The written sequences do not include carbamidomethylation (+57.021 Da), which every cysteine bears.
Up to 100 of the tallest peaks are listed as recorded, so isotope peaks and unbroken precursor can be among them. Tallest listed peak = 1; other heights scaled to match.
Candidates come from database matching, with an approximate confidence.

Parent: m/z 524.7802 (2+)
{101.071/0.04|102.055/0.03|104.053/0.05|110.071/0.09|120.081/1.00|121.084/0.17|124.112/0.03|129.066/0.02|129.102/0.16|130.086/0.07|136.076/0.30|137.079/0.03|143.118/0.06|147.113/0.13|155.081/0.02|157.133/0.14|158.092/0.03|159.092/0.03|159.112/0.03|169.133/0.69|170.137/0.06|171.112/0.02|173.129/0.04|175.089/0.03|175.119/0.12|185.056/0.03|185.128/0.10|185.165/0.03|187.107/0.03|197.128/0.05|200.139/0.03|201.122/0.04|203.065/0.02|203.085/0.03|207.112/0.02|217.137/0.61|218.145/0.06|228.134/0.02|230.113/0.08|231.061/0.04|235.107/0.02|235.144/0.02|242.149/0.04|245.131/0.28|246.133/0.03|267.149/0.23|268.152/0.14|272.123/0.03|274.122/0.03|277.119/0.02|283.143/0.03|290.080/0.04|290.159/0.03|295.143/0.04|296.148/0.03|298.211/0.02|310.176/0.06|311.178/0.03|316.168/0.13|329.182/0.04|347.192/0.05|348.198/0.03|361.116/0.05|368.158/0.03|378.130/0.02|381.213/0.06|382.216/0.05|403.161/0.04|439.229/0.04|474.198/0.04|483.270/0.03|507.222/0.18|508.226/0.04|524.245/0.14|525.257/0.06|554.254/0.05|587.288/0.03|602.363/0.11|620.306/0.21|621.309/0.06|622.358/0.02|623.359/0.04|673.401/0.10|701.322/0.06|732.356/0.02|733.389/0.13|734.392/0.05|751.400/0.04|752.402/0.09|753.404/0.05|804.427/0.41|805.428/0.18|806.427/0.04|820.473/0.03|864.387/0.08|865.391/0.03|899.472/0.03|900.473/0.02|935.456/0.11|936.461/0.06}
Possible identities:
1. LMAIICEAK, probability 99%
Monoisotopic mass: 1047.5457 Da; Matched intensity: 35%; Backbone bonds with an ion: 6 of 8; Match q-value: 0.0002; Residues whose order the peaks leave open: L1-M2, E7-A8
Assigned peaks: 102.055 is immonium E, 104.053 is immonium M, 129.102 is y1-H2O+, 130.086 is y1-NH3+, 147.113 is y1+, 200.139 is y2-H2O+, 201.122 is y2-NH3+, 217.137 is a2+, 245.131 is b2+, 246.133 is b2+ M+1, 298.211 is int AII, 316.168 is b3+, 329.182 is y3-H2O+, 347.192 is y3+, 361.116 is int CEA, 403.161 is int ICE, 474.198 is int ICEA, 507.222 is y4+, 508.226 is y4+ M+1, 620.306 is y5+, 621.309 is y5+ M+1, 733.389 is y6+, 734.392 is y6+ M+1, 804.427 is y7+, 805.428 is y7+ M+1, 806.427 is y7+ M+2

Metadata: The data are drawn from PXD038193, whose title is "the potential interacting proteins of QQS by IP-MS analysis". Sampled organism(s): Arabidopsis thaliana. The sample: material: anthers; time: flower stage 12-15; genotype: wild type; extract: anti-FLAG immunoprecipitation. Enzyme used for proteolysis: trypsin. Instrument used: LTQ. Fragmentation used: HCD.